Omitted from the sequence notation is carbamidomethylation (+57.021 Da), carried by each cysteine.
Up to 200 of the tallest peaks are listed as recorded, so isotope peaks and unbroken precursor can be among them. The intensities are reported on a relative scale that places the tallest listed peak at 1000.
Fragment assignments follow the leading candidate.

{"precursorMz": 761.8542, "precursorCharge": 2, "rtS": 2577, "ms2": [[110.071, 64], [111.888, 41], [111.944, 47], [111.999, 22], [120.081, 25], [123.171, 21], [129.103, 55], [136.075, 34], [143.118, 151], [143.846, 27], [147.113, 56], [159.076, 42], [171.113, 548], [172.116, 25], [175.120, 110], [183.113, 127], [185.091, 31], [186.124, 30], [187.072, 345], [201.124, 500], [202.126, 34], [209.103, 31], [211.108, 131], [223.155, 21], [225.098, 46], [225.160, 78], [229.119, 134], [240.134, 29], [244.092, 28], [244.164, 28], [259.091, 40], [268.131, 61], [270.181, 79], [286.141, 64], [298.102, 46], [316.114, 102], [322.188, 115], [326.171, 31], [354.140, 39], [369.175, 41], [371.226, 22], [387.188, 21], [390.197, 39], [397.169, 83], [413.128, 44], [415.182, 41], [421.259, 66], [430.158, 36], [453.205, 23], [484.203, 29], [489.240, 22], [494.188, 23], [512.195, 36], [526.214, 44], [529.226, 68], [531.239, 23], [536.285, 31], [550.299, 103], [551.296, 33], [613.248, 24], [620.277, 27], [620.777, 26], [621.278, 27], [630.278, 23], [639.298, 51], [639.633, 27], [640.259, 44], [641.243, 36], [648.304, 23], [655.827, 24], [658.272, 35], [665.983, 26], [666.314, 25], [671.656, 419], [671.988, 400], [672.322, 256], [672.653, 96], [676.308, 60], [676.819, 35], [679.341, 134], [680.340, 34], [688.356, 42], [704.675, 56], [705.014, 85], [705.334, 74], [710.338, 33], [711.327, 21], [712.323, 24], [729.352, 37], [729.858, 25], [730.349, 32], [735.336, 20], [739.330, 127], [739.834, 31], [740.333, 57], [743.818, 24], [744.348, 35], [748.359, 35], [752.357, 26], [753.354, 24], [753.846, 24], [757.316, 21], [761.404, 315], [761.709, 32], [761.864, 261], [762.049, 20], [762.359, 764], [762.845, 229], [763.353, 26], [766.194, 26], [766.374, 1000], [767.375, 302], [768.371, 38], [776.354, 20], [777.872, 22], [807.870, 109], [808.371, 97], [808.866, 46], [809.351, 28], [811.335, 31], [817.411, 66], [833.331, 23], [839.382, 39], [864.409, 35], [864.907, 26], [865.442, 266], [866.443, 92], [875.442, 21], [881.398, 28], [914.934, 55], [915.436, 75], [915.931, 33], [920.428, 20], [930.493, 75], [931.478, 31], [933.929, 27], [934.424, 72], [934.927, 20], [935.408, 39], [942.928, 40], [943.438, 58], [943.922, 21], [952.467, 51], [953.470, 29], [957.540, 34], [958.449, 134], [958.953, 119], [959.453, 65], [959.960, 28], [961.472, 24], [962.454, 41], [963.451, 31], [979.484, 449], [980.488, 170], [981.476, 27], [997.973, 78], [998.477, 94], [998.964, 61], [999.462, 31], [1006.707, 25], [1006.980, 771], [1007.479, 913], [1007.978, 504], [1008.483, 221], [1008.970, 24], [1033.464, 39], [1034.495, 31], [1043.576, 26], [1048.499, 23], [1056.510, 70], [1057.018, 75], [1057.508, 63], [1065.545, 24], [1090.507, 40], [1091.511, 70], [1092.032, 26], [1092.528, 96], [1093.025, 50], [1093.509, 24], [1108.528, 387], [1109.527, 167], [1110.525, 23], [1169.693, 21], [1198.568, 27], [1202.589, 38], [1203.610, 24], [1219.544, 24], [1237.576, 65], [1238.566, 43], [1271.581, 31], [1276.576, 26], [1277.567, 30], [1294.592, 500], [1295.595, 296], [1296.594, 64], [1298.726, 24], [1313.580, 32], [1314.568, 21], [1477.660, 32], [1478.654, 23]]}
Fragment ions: [(175.120, "y1"), (322.188, "y2"), (421.259, "y3"), (550.299, "y4"), (679.341, "y5"), (766.374, "y6"), (865.442, "y7"), (979.484, "y8"), (1108.528, "y9"), (1237.576, "y10"), (1294.592, "y11"), (229.119, "b2"), (286.141, "b3"), (415.182, "b4"), (658.272, "b6"), (748.359, "y6-H2O"), (961.472, "y8-H2O"), (962.454, "y8-NH3"), (1090.507, "y9-H2O"), (1091.511, "y9-NH3"), (1276.576, "y11-H2O"), (1277.567, "y11-NH3"), (211.108, "b2-H2O"), (268.131, "b3-H2O"), (397.169, "b4-H2O"), (526.214, "b5-H2O"), (640.259, "b6-H2O"), (641.243, "b6-NH3"), (739.330, "b7-H2O"), (201.124, "a2"), (387.188, "a4"), (630.278, "a6"), (159.076, "internal GE-CO"), (187.072, "internal GE"), (244.092, "internal EN"), (259.091, "internal EE"), (298.102, "internal GEE-H2O"), (316.114, "internal GEE"), (430.158, "internal GEEN"), (120.081, "immonium F"), (202.126, "a2 iso1"), (680.340, "y5 iso1"), (740.333, "b7-H2O iso1"), (767.375, "y6 iso1"), (866.443, "y7 iso1"), (963.451, "y8-NH3 iso1"), (980.488, "y8 iso1"), (1109.527, "y9 iso1"), (1110.525, "y9 iso2"), (1295.595, "y11 iso1"), (1296.594, "y11 iso2")]
Assignment: EVGEENVSEEVFR
Match probability: 99%
Also possible: n/a
Modifications: none | Calculated monoisotopic mass: 1521.6947 Da | Precursor mass error: -0.6 ppm | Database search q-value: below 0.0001 | Organism: Mus musculus | Measured neutral mass: 1521.694 Da

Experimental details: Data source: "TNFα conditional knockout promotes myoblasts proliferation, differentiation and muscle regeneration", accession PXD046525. Sample species: Mus musculus. Experimental condition: material: primary myoblasts; genotype: floxed control (Tnf flox); time: 2 days differentiation; extract: cytoplasmic protein fraction. The proteins underwent trypsin digestion. Instrument used: Orbitrap Exploris 480. Fragmentation used: HCD.